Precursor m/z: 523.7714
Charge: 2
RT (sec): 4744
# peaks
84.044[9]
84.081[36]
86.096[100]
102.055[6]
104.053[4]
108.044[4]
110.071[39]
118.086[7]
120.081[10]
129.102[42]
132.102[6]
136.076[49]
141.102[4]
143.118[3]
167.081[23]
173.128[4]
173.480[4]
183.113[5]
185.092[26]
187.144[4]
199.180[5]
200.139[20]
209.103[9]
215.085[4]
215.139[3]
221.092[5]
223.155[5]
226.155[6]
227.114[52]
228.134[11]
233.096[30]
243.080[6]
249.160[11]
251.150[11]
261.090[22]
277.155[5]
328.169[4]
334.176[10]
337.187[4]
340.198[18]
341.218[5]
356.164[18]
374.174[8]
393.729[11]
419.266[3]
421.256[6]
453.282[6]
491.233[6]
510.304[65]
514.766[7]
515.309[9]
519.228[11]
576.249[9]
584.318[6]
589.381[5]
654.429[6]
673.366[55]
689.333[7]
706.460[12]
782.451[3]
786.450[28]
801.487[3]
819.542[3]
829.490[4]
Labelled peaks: 84.044 is imm E-H2O | 86.096 is imm L/I | 102.055 is a1+ | 104.053 is imm M | 110.071 is imm H | 136.076 is imm Y | 209.103 is y2-H2O+ | 221.092 is int YG | 223.155 is int IH-CO | 227.114 is y2+ | 233.096 is a2+ | 243.080 is b2-H2O+ | 249.160 is int LY-CO | 251.150 is int IH | 261.090 is b2+ | 277.155 is int LY | 334.176 is int LYG | 337.187 is y6++ | 340.198 is y3+ | 356.164 is b3-H2O+ | 374.174 is b3+ | 393.729 is y7++ | 421.256 is int GLIH | 453.282 is y4+ | 510.304 is y5+ | 514.766 is p-H2O++ | 519.228 is b4-H2O+ | 576.249 is b5-H2O+ | 673.366 is y6+ | 689.333 is b6-H2O+ | 786.450 is y7+
Assignment: EMLYGLIHA
Conf.: 0.99
Molecular formula: C48H75N11O13S | Precursor error: +1.5 ppm | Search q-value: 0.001 | Source protein: Casein kinase II subunit beta (CSNK2B, P67870) | Location: 77-85 | Taxon: Homo sapiens | Observed mass: 1045.528 Da

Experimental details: Taxon: Homo sapiens. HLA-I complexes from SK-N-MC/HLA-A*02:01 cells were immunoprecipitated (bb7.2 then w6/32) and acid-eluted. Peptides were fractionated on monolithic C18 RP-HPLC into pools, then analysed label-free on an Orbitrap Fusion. Experimental condition: run type: fraction series; strain: SK-N-MC expressing HLA-A*02:01; material: cells; health: Ewing sarcoma; treatment: interferon gamma; dose: 100 IU/mL; time: 24 h; extract: HLA class I peptides (bb7.2 immunoprecipitation); fraction: 8. Enzyme field: none; sample not digested. How were the spectra acquired? On Orbitrap Fusion, using HCD.